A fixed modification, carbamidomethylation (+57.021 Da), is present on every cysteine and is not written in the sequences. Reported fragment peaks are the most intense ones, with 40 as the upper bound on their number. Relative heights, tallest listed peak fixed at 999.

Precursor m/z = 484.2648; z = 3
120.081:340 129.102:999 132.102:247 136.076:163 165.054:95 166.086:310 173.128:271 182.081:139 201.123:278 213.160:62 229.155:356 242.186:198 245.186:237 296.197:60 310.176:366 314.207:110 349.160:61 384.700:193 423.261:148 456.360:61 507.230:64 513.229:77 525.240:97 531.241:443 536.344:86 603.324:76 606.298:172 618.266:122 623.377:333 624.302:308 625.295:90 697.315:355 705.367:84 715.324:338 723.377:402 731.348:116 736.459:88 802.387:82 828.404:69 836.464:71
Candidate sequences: {"KTADDPSLSLIKY": 0.99}
Elemental formula: C65H107N15O22; Precursor error: +0.7 ppm; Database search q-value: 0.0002; From protein: Dolichyl-diphosphooligosaccharide--protein glycosyltransferase 48 kDa subunit (DDOST, P39656); Position in protein: 77-89; Measured neutral mass: 1449.773 Da; Order taken from the database: K1-D5, P6-S7
Peaks accounted for:
136.076: Y immonium
182.081: y_1+
296.197: int(LSL-H2O)
310.176: y_2+
314.207: int(LSL)
349.160: b_7-H2O++
423.261: y_3+
513.229: b_5-H2O+
531.241: b_5+
536.344: y_4+
623.377: y_5+
697.315: b_7-H2O+
715.324: b_7+
736.459: y_6+
828.404: b_8+

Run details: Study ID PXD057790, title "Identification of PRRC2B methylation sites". Sample origin: Homo sapiens. Sample conditions: strain: HEK 293T; extract: chymotrypsin digest. The digest was prepared with chymotrypsin. Acquisition details: instrument Q Exactive, fragmentation HCD.